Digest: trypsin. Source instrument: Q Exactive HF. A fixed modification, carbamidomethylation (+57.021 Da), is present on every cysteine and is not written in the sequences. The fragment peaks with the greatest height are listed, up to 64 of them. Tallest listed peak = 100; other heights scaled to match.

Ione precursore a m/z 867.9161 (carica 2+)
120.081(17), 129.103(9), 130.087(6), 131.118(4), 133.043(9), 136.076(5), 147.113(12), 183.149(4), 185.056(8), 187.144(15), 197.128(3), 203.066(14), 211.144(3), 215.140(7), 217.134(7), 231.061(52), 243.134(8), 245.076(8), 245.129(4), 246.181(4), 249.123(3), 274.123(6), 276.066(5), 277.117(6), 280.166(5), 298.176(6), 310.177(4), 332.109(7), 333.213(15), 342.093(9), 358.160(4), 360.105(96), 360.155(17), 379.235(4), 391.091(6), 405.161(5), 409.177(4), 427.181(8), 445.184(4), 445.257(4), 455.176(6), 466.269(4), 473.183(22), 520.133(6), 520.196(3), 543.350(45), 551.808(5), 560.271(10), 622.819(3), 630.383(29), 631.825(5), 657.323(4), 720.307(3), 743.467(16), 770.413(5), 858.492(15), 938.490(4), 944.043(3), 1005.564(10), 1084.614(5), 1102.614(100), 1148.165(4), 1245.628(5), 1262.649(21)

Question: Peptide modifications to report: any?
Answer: Nope.

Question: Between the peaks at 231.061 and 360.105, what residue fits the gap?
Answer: Spacing 129.044 -> glutamate (E), residue mass 129.043.

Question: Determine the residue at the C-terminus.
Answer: That is lysine (K).

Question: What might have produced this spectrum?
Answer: DDELCPFDISPISVK (0.99)

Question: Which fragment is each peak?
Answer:
147.113,y1
246.181,y2
333.213,y3
543.350,y5
630.383,y6
743.467,y7
858.492,y8
1005.564,y9
1102.614,y10
551.808,y10^2
1262.649,y11
631.825,y11^2
231.061,b2
360.105,b3
129.103,y1-H2O
130.087,y1-NH3
1084.614,y10-H2O
1245.628,y11-NH3
622.819,y11-H2O^2
342.093,b3-H2O
455.176,b4-H2O
203.066,a2
332.109,a3
183.149,int PI-CO
211.144,int PI
215.140,int EL-CO
217.134,int PF-CO
243.134,int EL
245.076,int DE
245.129,int PF
274.123,int LC
280.166,int ISP-H2O
298.176,int ISP
358.160,int DEL
360.155,int PFD
405.161,int CPF
560.271,int PFDIS
657.323,int PFDISP
120.081,imm F
133.043,imm C(cam)

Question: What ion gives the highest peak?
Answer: m/z 1102.614, ion y10, the last 10 residues (PFDISPISVK), charge 1+.

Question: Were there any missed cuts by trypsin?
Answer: It has none.

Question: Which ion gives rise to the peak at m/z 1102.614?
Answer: m/z 1102.614, ion y10, the last 10 residues (PFDISPISVK), charge 1+.

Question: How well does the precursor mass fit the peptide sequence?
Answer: The theoretical m/z is 867.9164, which gives an error of -0.3 ppm.